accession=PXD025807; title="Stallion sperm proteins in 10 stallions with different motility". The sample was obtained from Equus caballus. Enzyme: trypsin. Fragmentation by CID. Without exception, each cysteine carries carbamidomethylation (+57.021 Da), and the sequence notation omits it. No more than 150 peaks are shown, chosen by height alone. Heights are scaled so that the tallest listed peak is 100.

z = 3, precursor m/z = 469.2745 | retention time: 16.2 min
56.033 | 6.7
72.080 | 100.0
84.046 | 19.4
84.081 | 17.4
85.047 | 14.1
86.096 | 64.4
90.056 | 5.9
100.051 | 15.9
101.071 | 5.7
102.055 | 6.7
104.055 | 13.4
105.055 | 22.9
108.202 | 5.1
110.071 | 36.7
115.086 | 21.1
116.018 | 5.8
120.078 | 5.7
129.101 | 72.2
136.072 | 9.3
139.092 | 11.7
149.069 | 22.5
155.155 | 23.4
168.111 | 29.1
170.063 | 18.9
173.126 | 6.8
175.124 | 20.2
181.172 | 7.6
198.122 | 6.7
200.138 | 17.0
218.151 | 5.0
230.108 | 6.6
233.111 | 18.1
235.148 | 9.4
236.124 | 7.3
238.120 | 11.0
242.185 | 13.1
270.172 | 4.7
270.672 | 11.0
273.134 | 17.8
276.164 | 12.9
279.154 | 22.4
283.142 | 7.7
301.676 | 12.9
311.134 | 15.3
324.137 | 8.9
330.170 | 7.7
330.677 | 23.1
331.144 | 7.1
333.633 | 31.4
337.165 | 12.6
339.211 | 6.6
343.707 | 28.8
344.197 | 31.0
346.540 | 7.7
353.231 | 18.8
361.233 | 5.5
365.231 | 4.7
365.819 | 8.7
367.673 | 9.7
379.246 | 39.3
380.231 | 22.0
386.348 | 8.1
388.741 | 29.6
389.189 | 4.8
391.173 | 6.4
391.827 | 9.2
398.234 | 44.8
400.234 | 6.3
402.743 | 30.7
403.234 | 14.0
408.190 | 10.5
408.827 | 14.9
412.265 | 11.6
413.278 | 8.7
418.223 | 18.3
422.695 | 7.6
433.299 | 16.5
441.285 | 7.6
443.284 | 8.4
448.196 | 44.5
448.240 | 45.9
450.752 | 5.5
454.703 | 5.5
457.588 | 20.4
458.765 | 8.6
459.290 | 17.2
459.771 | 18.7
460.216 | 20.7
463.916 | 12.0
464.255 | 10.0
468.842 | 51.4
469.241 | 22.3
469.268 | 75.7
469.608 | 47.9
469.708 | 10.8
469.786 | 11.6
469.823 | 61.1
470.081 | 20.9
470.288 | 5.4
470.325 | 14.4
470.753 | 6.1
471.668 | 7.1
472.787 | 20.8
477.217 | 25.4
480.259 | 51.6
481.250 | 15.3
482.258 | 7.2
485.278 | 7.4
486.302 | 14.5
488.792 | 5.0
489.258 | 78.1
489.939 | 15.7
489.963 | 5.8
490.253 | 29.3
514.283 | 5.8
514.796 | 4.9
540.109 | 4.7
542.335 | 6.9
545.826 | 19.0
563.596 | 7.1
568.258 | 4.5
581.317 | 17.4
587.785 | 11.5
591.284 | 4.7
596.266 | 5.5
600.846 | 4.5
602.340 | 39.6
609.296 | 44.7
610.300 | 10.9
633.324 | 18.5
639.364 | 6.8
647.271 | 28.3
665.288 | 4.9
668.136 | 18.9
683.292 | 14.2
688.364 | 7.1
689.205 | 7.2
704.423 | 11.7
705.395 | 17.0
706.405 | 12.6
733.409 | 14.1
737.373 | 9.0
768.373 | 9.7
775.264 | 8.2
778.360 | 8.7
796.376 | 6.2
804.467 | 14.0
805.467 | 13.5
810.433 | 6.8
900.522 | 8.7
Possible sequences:
1. KIHPQTVIAGWR (near certain, 99%)
Molecular formula: C65H104N20O15
Monoisotopic mass: 1404.7990 Da
Intensity explained: 24%
Backbone bonds with an ion: 7 of 11
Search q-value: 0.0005
Protein match: T-complex protein 1 subunit beta (CCT2, F6TK05)
Location: 172-183
Residues whose order the peaks leave open: P4-T6, G10-R12
Matched peaks: 72.080 Imm-V, 489.258 y4, 86.096 Imm-L/I, 602.340 y5, 379.246 b3, 110.071 Imm-H, 344.197 b6-H2O^2+, 402.743 b7^2+, 84.046 Imm-Q-NH3, 418.223 y3, 84.081 Imm-K-NH3, 459.290 b8^2+, 705.395 b6, 804.467 b7, 805.467 b7 isotope, 242.185 b2, 301.676 y5^2+, 706.405 b6 isotope, 900.522 b8-NH3, 688.364 b6-NH3, 639.364 y11^2+, 514.283 y9^2+, 101.071 Imm-Q, 361.233 b3-H2O, 514.796 b10-NH3^2+